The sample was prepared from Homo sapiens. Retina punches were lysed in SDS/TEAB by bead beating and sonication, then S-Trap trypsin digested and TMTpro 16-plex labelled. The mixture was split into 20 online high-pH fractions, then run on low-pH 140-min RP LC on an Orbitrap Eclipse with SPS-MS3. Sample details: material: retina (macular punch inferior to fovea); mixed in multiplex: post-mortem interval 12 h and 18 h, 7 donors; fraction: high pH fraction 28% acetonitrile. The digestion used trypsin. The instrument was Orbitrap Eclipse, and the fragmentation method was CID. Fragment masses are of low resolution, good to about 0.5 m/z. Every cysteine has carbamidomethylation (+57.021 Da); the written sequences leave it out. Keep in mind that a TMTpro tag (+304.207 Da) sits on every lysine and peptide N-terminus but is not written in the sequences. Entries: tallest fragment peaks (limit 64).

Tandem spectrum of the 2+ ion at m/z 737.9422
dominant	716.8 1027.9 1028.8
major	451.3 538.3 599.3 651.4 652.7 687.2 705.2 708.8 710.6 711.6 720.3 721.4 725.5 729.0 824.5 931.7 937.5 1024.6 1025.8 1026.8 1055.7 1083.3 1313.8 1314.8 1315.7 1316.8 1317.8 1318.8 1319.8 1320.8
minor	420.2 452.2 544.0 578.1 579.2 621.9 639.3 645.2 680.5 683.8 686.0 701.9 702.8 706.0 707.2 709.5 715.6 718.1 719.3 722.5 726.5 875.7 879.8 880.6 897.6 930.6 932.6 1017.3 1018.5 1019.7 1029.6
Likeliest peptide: DGTFVISK
Confidence: 99%
Elemental formula: C55[13C]14H113N11[15N]4O19; Calculated monoisotopic mass: 1473.8688 Da; Error: +0.7 ppm; Matched intensity: 20%; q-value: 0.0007; Protein: Phosphatidylglycerophosphatase and protein-tyrosine phosphatase 1 (PTPMT1, Q8WUK0); Protein positions: 193-200; Protein's organism: Homo sapiens
Peak labels: y1 at 451.3, y2 at 538.3, y3 at 651.4, y5 at 897.6, y7 at 1055.7, b1 at 420.2, b4 at 725.5, b5 at 824.5, b6 at 937.5, b7 at 1024.6, parent-H2O²⁺ at 729.0, b4 M+1 at 726.5